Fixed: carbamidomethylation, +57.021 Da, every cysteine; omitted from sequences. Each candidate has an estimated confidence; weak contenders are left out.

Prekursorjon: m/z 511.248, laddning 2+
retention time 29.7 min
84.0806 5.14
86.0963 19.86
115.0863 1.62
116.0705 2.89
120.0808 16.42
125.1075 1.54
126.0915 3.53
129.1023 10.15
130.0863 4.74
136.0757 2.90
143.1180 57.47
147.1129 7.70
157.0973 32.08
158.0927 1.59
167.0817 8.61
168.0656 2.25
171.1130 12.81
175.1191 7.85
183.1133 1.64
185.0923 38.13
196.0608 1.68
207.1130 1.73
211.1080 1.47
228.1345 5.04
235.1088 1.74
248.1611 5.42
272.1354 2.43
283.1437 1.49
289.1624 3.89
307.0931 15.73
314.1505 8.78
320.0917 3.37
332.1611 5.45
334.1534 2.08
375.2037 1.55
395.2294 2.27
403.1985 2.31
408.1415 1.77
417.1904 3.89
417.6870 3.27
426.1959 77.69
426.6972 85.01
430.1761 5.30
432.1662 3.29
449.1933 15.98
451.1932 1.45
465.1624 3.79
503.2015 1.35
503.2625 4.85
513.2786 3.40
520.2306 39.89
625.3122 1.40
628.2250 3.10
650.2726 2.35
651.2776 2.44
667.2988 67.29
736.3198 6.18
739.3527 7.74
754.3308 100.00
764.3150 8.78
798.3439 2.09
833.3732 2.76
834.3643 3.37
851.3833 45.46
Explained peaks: 175.1191 y1; 289.1624 y2; 449.1933 y3; 520.2306 y4; 667.2988 y5; 334.1534 y5^2; 754.3308 y6; 851.3833 y7; 426.1959 y7^2; 171.1130 b2; 158.0927 y1-NH3; 272.1354 y2-NH3; 432.1662 y3-NH3; 503.2015 y4-NH3; 650.2726 y5-NH3; 736.3198 y6-H2O; 833.3732 y7-H2O; 834.3643 y7-NH3; 417.1904 y7-H2O^2; 417.6870 y7-NH3^2; 143.1180 a2; 157.0973 int. PS-CO; 167.0817 int. PS-H2O; 185.0923 int. PS; 207.1130 int. SF-CO; 235.1088 int. SF; 314.1505 int. PSF-H2O; 332.1611 int. PSF; 403.1985 int. PSFA; 86.0963 L/I immonium; 120.0808 F immonium; 426.6972 y7^2 iso1
Rank 1: GLPSFACNR
Certainty: low, 50%
Other possibilities: GIPSFACNR [low, 50%]
The I/L forms fit the peaks equally well.

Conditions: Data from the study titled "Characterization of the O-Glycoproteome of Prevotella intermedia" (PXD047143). Source species: Prevotella intermedia ATCC 25611 = DSM 20706. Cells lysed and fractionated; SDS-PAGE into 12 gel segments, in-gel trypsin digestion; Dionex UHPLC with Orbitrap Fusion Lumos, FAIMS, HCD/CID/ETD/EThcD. Experimental condition: strain: ATCC 25611. Digestion was done with trypsin. Measurements were performed with Orbitrap Fusion Lumos as the instrument.